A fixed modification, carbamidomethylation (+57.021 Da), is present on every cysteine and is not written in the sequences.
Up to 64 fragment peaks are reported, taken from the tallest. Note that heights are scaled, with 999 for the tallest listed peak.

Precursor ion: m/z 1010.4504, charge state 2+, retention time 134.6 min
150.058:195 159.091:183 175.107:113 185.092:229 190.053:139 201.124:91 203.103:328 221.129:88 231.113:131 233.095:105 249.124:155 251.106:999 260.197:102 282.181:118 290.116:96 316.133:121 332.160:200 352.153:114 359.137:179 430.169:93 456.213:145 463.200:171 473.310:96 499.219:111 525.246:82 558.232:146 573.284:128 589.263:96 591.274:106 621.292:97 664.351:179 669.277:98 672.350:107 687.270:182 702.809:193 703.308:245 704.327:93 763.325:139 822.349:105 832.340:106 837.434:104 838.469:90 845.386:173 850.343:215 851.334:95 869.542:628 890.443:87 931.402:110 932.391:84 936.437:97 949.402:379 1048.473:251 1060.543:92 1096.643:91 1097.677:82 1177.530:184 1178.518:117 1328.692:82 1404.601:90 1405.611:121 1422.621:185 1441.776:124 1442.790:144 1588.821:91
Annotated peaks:
m/z 150.058: y1+
m/z 251.106: y2+
m/z 352.153: y3+
m/z 499.219: y4+
m/z 359.137: b3+
m/z 430.169: b4+
m/z 558.232: b6+
m/z 687.270: b7+
m/z 850.343: b8+
m/z 949.402: b9+
m/z 1048.473: b10+
m/z 1177.530: b11+
m/z 1422.621: b14+
m/z 233.095: y2-H2O+
m/z 832.340: b8-H2O+
m/z 931.402: b9-H2O+
m/z 1404.601: b14-H2O+
m/z 159.091: W immonium
m/z 1405.611: b14-H2O+ isotope
Rank 1: WGDAGAEYVVESTGVFTTM (99%)
Modified residues: none
Calculated mass: 2018.8932 Da
Error: -3.4 ppm
Matched intensity: 39%
Precursor neutral mass: 2018.886 Da

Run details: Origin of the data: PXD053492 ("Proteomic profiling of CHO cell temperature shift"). Sample species: Cricetulus griseus. Recorded for this sample: strain: CHO-K1 (monoclonal antibody producing); material: cells; medium: SFM-II; treatment: 37 °C (no shift). Digestion was done with trypsin. The spectra come from Orbitrap Eclipse, and fragmentation was by HCD.